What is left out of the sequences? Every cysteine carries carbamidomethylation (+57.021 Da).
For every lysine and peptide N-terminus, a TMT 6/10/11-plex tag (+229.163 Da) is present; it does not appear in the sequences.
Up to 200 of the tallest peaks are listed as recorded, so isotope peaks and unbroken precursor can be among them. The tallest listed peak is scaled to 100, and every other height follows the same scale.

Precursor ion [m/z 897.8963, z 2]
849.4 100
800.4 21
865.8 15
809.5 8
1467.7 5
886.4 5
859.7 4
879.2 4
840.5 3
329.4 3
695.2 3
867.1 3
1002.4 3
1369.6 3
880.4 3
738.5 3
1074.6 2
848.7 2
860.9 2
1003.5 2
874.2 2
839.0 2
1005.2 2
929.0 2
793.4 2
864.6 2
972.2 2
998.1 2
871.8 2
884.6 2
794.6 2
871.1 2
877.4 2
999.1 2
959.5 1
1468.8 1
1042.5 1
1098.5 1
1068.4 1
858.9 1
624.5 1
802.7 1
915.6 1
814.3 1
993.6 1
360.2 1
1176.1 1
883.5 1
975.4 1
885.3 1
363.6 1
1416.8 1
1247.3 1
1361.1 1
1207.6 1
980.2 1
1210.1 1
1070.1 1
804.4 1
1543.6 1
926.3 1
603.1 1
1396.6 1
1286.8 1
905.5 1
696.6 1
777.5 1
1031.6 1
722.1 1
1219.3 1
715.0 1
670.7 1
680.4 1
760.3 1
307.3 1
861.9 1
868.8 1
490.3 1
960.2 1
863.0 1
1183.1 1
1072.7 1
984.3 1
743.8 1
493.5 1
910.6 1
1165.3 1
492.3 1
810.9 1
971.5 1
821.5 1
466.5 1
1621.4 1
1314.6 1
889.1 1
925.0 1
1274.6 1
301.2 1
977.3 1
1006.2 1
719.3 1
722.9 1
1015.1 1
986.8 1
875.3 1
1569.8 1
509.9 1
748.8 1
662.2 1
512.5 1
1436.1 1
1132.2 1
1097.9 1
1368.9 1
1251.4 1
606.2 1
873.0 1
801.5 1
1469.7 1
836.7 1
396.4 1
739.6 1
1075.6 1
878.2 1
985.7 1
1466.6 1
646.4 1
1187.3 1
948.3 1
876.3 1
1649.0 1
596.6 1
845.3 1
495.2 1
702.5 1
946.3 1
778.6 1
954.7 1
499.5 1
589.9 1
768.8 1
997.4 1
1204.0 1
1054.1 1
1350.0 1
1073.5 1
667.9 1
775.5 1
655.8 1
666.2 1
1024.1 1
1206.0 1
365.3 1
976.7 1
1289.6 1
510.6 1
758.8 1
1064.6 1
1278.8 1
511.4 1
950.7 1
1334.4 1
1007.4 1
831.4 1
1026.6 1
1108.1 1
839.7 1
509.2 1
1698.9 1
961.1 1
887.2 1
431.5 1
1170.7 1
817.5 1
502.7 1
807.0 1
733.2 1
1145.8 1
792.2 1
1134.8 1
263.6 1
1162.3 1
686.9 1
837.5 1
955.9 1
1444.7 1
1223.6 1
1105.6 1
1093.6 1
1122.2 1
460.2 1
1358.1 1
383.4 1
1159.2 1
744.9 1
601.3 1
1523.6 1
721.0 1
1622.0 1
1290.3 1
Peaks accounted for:
y6 738.5
y8 +PS[Phospho] 1002.4
y11 +S[Phospho]EA 1369.6
b1 +V 329.4
b5-H3PO4 695.2
y6 isotope 739.6
y8 isotope 1003.5
Possible peptides:
1) VPS[Phospho]EAPS[Phospho]PMPTHR (confidence 75%)
2) VPS[Phospho]EAPSPMPT[Phospho]HR (confidence 15%)
Positional isomers that this scan does not fully resolve.
Protein match: Sodium-dependent neutral amino acid transporter SLC6A17 (Slc6a17, Q8BJI1)
Protein's organism: Mus musculus
Measured neutral mass: 1793.778 Da

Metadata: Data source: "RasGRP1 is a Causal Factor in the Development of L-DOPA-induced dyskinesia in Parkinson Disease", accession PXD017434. Biological source: Mus musculus. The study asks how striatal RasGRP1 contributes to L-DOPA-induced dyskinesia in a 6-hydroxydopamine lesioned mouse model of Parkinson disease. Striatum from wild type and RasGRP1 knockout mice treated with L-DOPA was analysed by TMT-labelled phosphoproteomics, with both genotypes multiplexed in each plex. The sample: material: striatum; treatment: L-DOPA; extract: phosphopeptide enrichment (Fe-NTA). For digestion, trypsin was used. How were the spectra acquired? On Orbitrap Fusion, using CID. Fragments were measured at unit resolution, so match them within 0.5 m/z.